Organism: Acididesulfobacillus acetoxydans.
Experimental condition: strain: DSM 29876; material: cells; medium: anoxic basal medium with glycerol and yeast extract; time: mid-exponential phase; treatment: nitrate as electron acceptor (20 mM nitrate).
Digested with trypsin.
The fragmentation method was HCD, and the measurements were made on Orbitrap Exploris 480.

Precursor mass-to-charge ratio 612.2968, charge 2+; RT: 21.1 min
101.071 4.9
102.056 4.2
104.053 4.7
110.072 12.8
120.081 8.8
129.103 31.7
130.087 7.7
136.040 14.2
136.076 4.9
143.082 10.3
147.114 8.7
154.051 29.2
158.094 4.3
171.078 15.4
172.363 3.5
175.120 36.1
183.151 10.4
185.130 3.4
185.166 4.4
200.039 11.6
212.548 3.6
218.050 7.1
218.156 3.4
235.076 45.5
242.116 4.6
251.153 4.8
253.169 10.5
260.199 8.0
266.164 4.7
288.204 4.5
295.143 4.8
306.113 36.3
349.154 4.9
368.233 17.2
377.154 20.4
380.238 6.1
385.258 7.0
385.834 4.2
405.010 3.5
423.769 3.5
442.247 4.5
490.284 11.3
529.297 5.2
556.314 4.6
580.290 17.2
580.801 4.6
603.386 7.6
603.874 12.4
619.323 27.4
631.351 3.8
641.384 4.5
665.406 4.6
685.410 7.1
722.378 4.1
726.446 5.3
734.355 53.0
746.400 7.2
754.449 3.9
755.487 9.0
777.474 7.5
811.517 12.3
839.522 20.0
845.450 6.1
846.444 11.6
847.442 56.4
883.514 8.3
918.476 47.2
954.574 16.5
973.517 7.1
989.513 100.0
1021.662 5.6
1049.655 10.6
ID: SM(+15.99)AAIDEAMLR, probability 99%
PTMs: oxidation on M2; Chemical formula: C49H86N14O18S2; Calculated monoisotopic mass: 1222.5686 Da; Precursor mass error: +8.5 ppm; Matched intensity: 52%; Bonds covered: 8 of 10; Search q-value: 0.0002; Protein match: Lon protease (lon, A0A8S0WDQ5); Position in protein: 32-42; Species: Acididesulfobacillus acetoxydans
Ion assignments:
immonium E 102.056
immonium M 104.053
int AA 143.082
y1-NH3+ 158.094
b2-CH4SO+ 171.078
y1+ 175.120
int AI 185.130
b2+ 235.076
b3-CH4SO+ 242.116
y2+ 288.204
b3+ 306.113
a4+ 349.154
b4+ 377.154
y4+ 490.284
y5+ 619.323
y6+ 734.355
y7+ 847.442
y8+ 918.476
y9+ 989.513